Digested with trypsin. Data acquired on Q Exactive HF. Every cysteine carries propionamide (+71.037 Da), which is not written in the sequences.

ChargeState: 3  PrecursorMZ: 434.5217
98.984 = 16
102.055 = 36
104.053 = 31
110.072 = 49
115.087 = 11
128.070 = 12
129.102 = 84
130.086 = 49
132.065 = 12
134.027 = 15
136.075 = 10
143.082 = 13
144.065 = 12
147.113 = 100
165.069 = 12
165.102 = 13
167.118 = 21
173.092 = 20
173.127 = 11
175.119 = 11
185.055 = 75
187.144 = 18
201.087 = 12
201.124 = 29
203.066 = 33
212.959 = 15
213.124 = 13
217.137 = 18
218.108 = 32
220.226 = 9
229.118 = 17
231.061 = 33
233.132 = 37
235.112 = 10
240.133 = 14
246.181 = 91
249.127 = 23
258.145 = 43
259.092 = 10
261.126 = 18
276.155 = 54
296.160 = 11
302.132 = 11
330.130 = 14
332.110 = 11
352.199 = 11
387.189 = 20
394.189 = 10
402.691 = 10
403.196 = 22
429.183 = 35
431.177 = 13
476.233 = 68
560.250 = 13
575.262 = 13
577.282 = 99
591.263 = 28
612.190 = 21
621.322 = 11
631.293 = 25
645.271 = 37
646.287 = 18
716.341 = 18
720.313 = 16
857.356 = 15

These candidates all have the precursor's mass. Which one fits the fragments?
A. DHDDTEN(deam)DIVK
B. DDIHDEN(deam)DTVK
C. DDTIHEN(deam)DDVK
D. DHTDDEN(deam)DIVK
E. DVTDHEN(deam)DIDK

Chosen: C (DDTIHEN(deam)DDVK).

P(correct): 99%
Peak annotations:
102.055 → imm E
110.072 → imm H
129.102 → y1-H2O
130.086 → y1-NH3
147.113 → y1
203.066 → a2
231.061 → b2
246.181 → y2
330.130 → int DDV
332.110 → b3
352.199 → int TIH
429.183 → y7++
476.233 → y4
591.263 → y5
720.313 → y6
857.356 → y7